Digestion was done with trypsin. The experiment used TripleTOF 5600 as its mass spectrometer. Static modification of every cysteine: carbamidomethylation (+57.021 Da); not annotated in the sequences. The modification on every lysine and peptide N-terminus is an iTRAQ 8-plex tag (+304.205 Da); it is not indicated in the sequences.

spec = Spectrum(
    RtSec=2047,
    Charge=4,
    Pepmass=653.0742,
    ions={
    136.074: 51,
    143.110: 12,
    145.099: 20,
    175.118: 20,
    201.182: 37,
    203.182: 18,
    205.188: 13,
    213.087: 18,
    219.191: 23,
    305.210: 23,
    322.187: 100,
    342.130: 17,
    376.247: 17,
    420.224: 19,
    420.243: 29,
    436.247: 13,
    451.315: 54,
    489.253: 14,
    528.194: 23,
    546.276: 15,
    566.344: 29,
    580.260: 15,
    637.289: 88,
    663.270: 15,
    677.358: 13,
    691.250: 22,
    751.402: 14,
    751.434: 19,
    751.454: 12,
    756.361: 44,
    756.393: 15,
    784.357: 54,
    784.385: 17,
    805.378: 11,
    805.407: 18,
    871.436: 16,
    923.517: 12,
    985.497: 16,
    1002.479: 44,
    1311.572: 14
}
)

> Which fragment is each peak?
451.32 [y1 +K] | 566.34 [y2 +D] | 751.43 [y4 +GQ] | 923.52 [y6 +TA] | 420.24 [b1 +D] | 580.26 [b2 +C] | 637.29 [b3 +G] | 784.36 [b4 +F] | 1311.57 [b9] | 756.36 [a4] | 342.13 [int PDE] | 528.19 [int PDEGE] | 136.07 [imm(Y)] | 305.21 [whole tag]

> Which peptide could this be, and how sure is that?
DCGFPDEGEYIVTAGQDK - 0.99

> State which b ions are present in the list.
b1, b2, b3, b4 and b9.

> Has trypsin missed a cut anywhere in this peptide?
None were missed.